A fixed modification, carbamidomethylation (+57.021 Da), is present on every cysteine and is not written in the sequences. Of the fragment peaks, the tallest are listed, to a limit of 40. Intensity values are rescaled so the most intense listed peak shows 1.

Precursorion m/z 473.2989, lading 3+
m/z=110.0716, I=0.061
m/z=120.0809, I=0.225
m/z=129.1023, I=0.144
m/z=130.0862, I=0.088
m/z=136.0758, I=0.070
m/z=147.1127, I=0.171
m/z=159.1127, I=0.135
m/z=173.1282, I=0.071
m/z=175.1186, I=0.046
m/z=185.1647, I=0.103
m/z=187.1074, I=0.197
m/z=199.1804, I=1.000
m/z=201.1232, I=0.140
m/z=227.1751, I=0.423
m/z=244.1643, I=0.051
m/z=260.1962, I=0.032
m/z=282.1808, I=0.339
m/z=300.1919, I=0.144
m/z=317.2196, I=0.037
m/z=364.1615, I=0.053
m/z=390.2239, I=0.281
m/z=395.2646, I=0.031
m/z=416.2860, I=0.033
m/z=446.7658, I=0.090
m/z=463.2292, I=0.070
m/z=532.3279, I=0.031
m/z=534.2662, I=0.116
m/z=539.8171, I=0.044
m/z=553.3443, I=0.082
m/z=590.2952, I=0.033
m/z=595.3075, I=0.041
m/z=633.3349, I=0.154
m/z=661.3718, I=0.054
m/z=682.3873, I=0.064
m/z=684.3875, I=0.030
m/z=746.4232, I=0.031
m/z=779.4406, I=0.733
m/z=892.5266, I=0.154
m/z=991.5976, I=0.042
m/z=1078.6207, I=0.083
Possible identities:
* LLLSVLPEHVAVK	0.99
Intensity explained: 80% | Cleavages seen: 10 of 12 | Species: Nasonia vitripennis | Neutral mass: 1416.875 Da | Residues the ladder does not order: A11-V12
Assignments: 199.1804: a2; 779.4406: y7; 227.1751: b2; 390.2239: y7++; 187.1074: SV internal; 147.1127: y1; 633.3349: PEHVAV internal; 892.5266: y8; 300.1919: y3-NH3; 129.1023: y1-H2O; 201.1232: LS internal; 159.1127: y3++; 534.2662: PEHVA internal; 446.7658: y8++; 130.0862: y1-NH3; 1078.6207: y10; 553.3443: y5; 173.1282: LS-CO internal; 463.2292: PEHV internal; 682.3873: y6; 110.0716: immonium H; 364.1615: PEH internal; 539.8171: y10++; 991.5976: y9; 317.2196: y3; 416.2860: y4

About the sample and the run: The biological source of the sample is Nasonia vitripennis. Peptides were generated by digestion with trypsin. The experiment used Q Exactive HF as its mass spectrometer.